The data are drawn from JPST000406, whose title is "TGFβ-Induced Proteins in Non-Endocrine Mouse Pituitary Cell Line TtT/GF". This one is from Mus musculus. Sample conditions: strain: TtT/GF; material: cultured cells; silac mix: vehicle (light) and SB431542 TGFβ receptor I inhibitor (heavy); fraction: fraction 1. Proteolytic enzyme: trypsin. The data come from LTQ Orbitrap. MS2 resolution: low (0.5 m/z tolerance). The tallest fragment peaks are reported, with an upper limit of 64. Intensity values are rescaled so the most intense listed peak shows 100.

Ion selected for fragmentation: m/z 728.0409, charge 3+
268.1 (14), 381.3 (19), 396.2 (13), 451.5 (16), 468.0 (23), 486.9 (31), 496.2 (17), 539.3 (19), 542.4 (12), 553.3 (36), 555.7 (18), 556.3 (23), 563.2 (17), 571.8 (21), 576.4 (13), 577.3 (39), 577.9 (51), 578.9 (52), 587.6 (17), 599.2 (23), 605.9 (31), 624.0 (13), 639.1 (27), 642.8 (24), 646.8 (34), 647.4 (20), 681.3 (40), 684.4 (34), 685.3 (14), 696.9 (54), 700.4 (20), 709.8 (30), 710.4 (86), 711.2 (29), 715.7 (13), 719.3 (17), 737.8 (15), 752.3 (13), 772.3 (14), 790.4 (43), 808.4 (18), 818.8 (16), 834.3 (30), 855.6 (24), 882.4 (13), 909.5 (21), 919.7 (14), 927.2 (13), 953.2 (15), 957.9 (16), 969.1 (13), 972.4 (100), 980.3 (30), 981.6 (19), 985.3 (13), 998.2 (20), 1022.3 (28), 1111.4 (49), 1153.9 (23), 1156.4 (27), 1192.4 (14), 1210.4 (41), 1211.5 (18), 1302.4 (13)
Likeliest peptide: VSVLDYLSYAVYQQGDLDK(+6.02) (99%)
Modifications: a heavy SILAC label on K19 | Mass error: +3.3 ppm | Explained intensity: 35% | Cleavages seen: 9 of 18 | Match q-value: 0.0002 | Source protein: Prolyl 4-hydroxylase subunit alpha-1 (P4ha1, Q60715) | Protein's organism: Mus musculus | Residues whose order the peaks leave open: V1-L7, S8-Y9, Y12-Q13, D18-K19
What each peak is:
  268.1 y2
  381.3 y3
  496.2 y4
  553.3 y5
  681.3 y6
  972.4 y8
  486.9 y8 2+
  571.8 y10 2+
  696.9 y12 2+
  790.4 b7
  1111.4 b10
  556.3 b10 2+
  1210.4 b11
  605.9 b11 2+
  957.9 b17 2+
  772.3 b7-H2O
  1211.5 b11 isotope